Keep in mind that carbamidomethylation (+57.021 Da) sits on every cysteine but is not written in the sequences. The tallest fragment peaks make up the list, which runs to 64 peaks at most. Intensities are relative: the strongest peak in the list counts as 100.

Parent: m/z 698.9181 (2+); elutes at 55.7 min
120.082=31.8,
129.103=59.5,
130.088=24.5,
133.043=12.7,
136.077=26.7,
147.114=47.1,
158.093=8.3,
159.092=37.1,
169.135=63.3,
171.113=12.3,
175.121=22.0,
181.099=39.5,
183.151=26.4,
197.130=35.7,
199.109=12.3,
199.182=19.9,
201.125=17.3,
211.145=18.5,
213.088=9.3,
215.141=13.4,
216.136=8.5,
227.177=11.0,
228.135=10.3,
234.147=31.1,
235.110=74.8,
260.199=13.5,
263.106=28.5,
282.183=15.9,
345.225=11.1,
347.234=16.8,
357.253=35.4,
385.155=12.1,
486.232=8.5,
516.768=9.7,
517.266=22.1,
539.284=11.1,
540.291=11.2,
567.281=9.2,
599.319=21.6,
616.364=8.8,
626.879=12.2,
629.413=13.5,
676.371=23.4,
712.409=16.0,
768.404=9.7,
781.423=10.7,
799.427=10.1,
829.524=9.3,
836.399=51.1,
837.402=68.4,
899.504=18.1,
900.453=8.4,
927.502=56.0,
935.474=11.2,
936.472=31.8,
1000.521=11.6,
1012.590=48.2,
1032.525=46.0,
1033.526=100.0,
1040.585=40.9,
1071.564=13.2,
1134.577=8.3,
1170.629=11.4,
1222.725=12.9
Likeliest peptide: RAQ(deam)EILSQLPIK
P(correct): 90%
Close rivals: none in contention
Molecular formula: C62H109N17O19 | Calculated mass: 1395.8086 Da | Precursor mass error: +9.4 ppm | Share of listed intensity explained: 27% | Bond coverage: 8 of 11 | Organism: Homo sapiens | Neutral mass: 1395.822 Da
Fragment matches:
120.082=31.8 <unassigned>,
129.103=59.5 <y1-H2O>,
130.088=24.5 <y1-NH3>,
133.043=12.7 <unassigned>,
136.077=26.7 <unassigned>,
147.114=47.1 <y1>,
158.093=8.3 <unassigned>,
159.092=37.1 <unassigned>,
169.135=63.3 <unassigned>,
171.113=12.3 <unassigned>,
175.121=22.0 <unassigned>,
181.099=39.5 <unassigned>,
183.151=26.4 <unassigned>,
197.130=35.7 <unassigned>,
199.109=12.3 <unassigned>,
199.182=19.9 <unassigned>,
201.125=17.3 <unassigned>,
211.145=18.5 <unassigned>,
213.088=9.3 <unassigned>,
215.141=13.4 <unassigned>,
216.136=8.5 <unassigned>,
227.177=11.0 <unassigned>,
228.135=10.3 <unassigned>,
234.147=31.1 <unassigned>,
235.110=74.8 <unassigned>,
260.199=13.5 <y2>,
263.106=28.5 <unassigned>,
282.183=15.9 <unassigned>,
345.225=11.1 <unassigned>,
347.234=16.8 <unassigned>,
357.253=35.4 <y3>,
385.155=12.1 <unassigned>,
486.232=8.5 <b4>,
516.768=9.7 <unassigned>,
517.266=22.1 <unassigned>,
539.284=11.1 <unassigned>,
540.291=11.2 <unassigned>,
567.281=9.2 <unassigned>,
599.319=21.6 <b5>,
616.364=8.8 <unassigned>,
626.879=12.2 <unassigned>,
629.413=13.5 <unassigned>,
676.371=23.4 <unassigned>,
712.409=16.0 <b6>,
768.404=9.7 <unassigned>,
781.423=10.7 <b7-H2O>,
799.427=10.1 <b7>,
829.524=9.3 <unassigned>,
836.399=51.1 <unassigned>,
837.402=68.4 <unassigned>,
899.504=18.1 <a8>,
900.453=8.4 <unassigned>,
927.502=56.0 <b8>,
935.474=11.2 <unassigned>,
936.472=31.8 <unassigned>,
1000.521=11.6 <unassigned>,
1012.590=48.2 <a9>,
1032.525=46.0 <unassigned>,
1033.526=100.0 <unassigned>,
1040.585=40.9 <b9>,
1071.564=13.2 <unassigned>,
1134.577=8.3 <unassigned>,
1170.629=11.4 <unassigned>,
1222.725=12.9 <y11-H2O>

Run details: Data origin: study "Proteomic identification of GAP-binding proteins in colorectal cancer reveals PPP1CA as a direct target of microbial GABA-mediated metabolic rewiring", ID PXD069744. This sample is of Homo sapiens origin. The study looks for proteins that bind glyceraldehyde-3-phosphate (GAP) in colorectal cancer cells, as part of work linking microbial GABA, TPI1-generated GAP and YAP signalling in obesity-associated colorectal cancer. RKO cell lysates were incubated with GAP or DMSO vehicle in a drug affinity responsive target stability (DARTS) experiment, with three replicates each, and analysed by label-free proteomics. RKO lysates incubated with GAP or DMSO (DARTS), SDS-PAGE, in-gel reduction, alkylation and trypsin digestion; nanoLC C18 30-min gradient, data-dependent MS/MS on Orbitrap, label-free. Sample details: strain: RKO; material: cell lysate; health: colorectal cancer; treatment: vehicle (DMSO). The digestion used trypsin. Instrument = Orbitrap Fusion Lumos; fragmentation = HCD.